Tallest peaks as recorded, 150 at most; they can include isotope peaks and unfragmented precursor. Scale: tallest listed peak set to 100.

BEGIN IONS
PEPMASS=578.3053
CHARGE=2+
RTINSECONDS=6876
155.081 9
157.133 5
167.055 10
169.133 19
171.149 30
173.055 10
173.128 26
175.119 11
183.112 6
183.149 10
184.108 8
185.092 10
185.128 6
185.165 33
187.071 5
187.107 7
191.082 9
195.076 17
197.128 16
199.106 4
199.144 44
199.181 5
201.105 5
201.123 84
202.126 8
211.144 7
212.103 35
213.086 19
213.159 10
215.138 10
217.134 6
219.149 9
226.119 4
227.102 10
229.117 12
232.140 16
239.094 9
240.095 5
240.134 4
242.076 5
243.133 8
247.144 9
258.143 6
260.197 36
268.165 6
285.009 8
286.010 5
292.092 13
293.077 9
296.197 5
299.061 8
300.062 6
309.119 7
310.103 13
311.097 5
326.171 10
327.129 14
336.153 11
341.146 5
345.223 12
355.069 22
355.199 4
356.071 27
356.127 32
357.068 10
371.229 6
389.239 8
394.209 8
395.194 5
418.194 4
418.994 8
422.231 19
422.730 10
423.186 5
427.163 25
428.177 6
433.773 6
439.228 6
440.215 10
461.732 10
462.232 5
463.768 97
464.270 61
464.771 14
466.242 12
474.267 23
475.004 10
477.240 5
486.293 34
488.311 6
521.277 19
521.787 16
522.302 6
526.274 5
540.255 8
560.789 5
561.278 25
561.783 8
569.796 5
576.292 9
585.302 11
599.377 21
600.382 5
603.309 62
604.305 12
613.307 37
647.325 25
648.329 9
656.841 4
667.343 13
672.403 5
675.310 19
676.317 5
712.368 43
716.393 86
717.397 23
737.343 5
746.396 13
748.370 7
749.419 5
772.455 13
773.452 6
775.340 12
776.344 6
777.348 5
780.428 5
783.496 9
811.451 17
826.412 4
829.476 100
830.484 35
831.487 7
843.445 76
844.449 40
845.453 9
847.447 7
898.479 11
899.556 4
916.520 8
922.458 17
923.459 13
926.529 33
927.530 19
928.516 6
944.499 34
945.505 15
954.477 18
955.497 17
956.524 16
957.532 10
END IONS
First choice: NPDILEELGR [99%]
PTMs: none | Elemental formula: C49H82N14O18 | Calculated monoisotopic mass: 1154.5932 Da | Precursor mass error: +2.5 ppm | Matched intensity: 25% | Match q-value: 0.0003 | Protein: Coenzyme A biosynthesis bifunctional protein CoaBC (dfp, O66997) | Position in protein: 295-304 | Organism: Aquifex aeolicus | Precursor neutral mass: 1154.596 Da
Peak annotations: y(1) 175.119 | y(2) 232.140 | y(3) 345.223 | y(4) 474.267 | y(5) 603.309 | y(6) 716.393 | y(7) 829.476 | y(8) 944.499 | y(9)^2 521.277 | b(2) 212.103 | b(3) 327.129 | b(4) 440.215 | y(5)-18 585.302 | b(2)-17 195.076 | b(3)-18 309.119 | b(3)-17 310.103 | b(4)-17 423.186 | a(2) 184.108 | parent-17^2 569.796 | internal-PDI 326.171 | y(6) M+1 717.397 | y(7) M+1 830.484 | y(7) M+2 831.487 | y(8) M+1 945.505

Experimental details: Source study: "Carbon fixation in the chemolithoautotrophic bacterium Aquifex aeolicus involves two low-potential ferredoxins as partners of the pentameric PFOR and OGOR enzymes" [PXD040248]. Derived from Aquifex aeolicus. The sample: strain: VF5; material: cells; medium: SME mineral medium with thiosulfate under H2/CO2; time: late exponential phase; extract: total protein extract (5% SDS), S-Trap digestion. Proteins were subjected to digestion with trypsin. Instrument = Q Exactive; fragmentation = HCD.